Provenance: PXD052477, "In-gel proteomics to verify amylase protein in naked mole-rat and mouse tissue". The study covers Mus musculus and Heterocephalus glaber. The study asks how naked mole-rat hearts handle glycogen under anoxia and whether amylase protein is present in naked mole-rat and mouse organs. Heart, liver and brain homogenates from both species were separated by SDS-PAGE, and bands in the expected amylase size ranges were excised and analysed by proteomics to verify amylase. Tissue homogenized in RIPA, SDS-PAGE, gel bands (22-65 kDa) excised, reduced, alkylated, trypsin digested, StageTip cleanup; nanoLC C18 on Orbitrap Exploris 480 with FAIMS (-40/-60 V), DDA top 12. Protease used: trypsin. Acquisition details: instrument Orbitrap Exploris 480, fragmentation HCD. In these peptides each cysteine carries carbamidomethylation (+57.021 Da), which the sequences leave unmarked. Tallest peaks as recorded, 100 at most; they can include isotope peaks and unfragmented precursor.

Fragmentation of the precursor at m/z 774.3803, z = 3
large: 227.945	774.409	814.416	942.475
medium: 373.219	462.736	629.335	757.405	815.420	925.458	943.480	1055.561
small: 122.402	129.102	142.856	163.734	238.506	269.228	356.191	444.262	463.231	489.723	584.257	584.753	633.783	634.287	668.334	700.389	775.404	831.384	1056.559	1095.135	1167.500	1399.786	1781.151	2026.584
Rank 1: EEVKEAYM(+15.99)GNVLQGGAGQAPTR [90%]
Molecular formula: C97H157N29O35S | Mass error: +3.1 ppm | Cleavages seen: 8 of 21 | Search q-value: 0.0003 | Residues whose order the peaks leave open: E1-N10, G15-A16, G17-Q18, P20-R22
Identified fragments: 356.191 -> y3-NH3 | 373.219 -> y3 | 444.262 -> y4 | 462.736 -> y10-H2O^2 | 463.231 -> y10-NH3^2 | 489.723 -> b8-H2O^2 | 584.257 -> b10^2 | 629.335 -> y6 | 633.783 -> b11^2 | 634.287 -> b11^2 iso1 | 668.334 -> b6-H2O | 757.405 -> y8 | 814.416 -> y9 | 815.420 -> y9 iso1 | 831.384 -> b7-H2O | 925.458 -> y10-NH3 | 942.475 -> y10 | 943.480 -> y10 iso1 | 1055.561 -> y11 | 1056.559 -> y11 iso1 | 1167.500 -> b10